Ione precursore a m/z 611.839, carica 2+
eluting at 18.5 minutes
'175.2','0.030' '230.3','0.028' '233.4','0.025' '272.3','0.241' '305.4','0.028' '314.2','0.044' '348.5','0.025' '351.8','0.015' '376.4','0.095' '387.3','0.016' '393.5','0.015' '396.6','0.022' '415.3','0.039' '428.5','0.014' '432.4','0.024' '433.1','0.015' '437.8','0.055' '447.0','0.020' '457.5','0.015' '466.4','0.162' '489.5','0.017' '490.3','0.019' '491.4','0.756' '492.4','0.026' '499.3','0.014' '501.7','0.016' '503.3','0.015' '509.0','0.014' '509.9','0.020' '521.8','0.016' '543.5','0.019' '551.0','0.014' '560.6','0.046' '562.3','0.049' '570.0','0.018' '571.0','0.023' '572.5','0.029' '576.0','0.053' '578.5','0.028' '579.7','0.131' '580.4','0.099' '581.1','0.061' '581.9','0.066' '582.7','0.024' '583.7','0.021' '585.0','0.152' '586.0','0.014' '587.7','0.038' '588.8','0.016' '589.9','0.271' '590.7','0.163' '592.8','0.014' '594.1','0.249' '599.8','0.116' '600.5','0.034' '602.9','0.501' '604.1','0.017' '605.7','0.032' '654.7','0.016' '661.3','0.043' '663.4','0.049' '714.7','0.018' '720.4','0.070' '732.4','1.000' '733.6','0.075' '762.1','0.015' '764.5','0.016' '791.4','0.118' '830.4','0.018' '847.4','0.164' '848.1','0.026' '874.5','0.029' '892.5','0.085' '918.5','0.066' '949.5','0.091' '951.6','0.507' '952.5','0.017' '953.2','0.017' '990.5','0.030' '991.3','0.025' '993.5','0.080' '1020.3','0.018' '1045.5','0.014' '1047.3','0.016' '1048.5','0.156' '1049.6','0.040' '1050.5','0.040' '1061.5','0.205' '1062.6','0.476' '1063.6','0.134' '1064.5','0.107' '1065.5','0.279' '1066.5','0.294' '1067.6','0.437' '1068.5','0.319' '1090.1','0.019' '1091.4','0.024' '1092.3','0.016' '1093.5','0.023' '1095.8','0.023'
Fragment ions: 175.2 y1, 432.4 y4, 661.3 y7, 732.4 y8, 847.4 y9, 376.4 b1, 491.4 b2, 562.3 b3, 663.4 b4, 720.4 b5, 791.4 b6, 892.5 b7, 949.5 b8, 1048.5 b9, 314.2 y3-NH3, 874.5 b7-H2O, 602.9 parent-H2O^2, 492.4 b2 M+1, 733.6 y8 M+1, 1049.6 b9 M+1
Call: [+304.2071]-ADATGATGVR
Reliability: 99%
Theoretical neutral mass: 1221.6638 Da | Bonds covered: 9 of 9 | Organism: Homo sapiens | Measured neutral mass: 1221.663 Da | Residues the ladder does not order: none

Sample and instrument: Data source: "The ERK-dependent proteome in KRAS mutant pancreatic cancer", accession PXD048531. organism=Homo sapiens. Experimental condition: material: cultured cells; health: pancreatic ductal adenocarcinoma (KRAS mutant); extract: total peptides (global proteome); multiplexed conditions: SCH772984 1 uM vs vehicle (DMSO), 1 h and 24 h; fraction: 8. Proteolysis: trypsin. Instrument: Orbitrap Fusion Lumos; fragmentation: CID. Fragment masses are of low resolution, good to about 0.5 m/z.